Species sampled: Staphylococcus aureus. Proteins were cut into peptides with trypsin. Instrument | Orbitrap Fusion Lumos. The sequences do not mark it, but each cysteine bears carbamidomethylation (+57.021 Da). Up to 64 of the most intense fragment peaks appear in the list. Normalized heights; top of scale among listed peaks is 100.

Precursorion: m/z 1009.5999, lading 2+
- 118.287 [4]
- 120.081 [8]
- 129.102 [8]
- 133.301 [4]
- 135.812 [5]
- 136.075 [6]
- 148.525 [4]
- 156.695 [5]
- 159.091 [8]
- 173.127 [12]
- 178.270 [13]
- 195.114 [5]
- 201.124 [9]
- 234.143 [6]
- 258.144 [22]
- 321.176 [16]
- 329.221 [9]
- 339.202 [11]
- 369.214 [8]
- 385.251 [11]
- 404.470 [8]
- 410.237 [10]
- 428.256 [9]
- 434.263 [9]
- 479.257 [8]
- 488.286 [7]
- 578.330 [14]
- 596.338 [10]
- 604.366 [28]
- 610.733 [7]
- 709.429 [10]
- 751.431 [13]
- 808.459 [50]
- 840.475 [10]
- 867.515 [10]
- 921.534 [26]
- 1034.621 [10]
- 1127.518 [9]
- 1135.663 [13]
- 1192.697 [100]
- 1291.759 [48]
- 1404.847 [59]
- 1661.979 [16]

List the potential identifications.
* SIGVASVLVGTLIGFGLLSSK	99%

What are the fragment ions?
120.08 → imm F
129.10 → y1-H2O
173.13 → a2
201.12 → b2
234.14 → y2
258.14 → b3
321.18 → y3
339.20 → b4-H2O
410.24 → b5-H2O
428.26 → b5
434.26 → y4
596.34 → b7-H2O
604.37 → y6
709.43 → b8-H2O
751.43 → y7
808.46 → y8
921.53 → y9
1034.62 → y10
1135.66 → y11
1192.70 → y12
1291.76 → y13
1404.85 → y14
1661.98 → y17

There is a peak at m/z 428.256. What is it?
The peak at m/z 428.256 is assigned to b5, which represents the first 5 residues (SIGVA), charge 1+.

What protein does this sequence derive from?
Clumping factor A (clfA, Q932C5), residues 15 to 35.

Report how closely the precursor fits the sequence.
Against the calculated m/z of 1009.5984, the error is +1.4 ppm.